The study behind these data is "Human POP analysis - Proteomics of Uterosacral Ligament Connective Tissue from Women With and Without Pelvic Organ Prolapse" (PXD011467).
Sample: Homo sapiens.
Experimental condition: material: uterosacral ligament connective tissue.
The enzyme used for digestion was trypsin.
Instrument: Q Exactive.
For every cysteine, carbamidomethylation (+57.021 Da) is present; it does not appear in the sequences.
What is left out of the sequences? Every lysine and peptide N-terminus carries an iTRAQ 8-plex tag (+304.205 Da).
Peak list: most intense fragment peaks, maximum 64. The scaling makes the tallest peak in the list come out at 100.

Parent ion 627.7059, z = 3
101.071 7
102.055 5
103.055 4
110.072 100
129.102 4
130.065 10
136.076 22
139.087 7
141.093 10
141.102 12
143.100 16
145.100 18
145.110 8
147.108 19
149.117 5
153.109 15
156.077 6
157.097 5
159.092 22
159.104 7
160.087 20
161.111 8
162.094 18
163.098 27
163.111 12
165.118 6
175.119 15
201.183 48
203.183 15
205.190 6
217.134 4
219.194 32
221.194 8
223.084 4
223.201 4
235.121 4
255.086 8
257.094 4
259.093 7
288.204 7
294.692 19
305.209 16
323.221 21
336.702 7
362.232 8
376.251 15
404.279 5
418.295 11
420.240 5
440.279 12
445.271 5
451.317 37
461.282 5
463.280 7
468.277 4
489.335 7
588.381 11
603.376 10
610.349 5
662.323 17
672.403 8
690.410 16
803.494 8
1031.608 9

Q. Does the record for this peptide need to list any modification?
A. No modifications to list.

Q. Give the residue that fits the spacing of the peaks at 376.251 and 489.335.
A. The spacing of 113.084 matches leucine or isoleucine (L/I), whose residue mass is 113.084.

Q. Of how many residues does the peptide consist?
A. Length: 11 residues.

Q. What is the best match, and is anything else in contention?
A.
* ALNSIIDVYHK | 0.99

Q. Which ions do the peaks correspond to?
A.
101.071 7 unknown
102.055 5 unknown
103.055 4 unknown
110.072 100 Imm-H
129.102 4 unknown
130.065 10 unknown
136.076 22 Imm-Y
139.087 7 unknown
141.093 10 unknown
141.102 12 unknown
143.100 16 unknown
145.100 18 unknown
145.110 8 unknown
147.108 19 unknown
149.117 5 unknown
153.109 15 unknown
156.077 6 unknown
157.097 5 unknown
159.092 22 unknown
159.104 7 unknown
160.087 20 unknown
161.111 8 unknown
162.094 18 unknown
163.098 27 unknown
163.111 12 unknown
165.118 6 unknown
175.119 15 unknown
201.183 48 unknown
203.183 15 unknown
205.190 6 unknown
217.134 4 unknown
219.194 32 unknown
221.194 8 unknown
223.084 4 unknown
223.201 4 unknown
235.121 4 unknown
255.086 8 unknown
257.094 4 unknown
259.093 7 unknown
288.204 7 unknown
294.692 19 y2++
305.209 16 unknown
323.221 21 unknown
336.702 7 unknown
362.232 8 unknown
376.251 15 b1
404.279 5 unknown
418.295 11 unknown
420.240 5 unknown
440.279 12 unknown
445.271 5 unknown
451.317 37 y1
461.282 5 unknown
463.280 7 unknown
468.277 4 unknown
489.335 7 b2
588.381 11 y2
603.376 10 b3
610.349 5 unknown
662.323 17 unknown
672.403 8 b4-H2O
690.410 16 b4
803.494 8 b5
1031.608 9 b7

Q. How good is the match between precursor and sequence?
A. Error in ppm: -1.2 (calculated m/z 627.7066).

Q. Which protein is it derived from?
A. Protein S100-A8 (S100A8, P05109), residues 8 to 18.

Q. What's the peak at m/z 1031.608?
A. m/z 1031.608 is labelled b7, which refers to the first 7 residues (ALNSIID), charge 1+.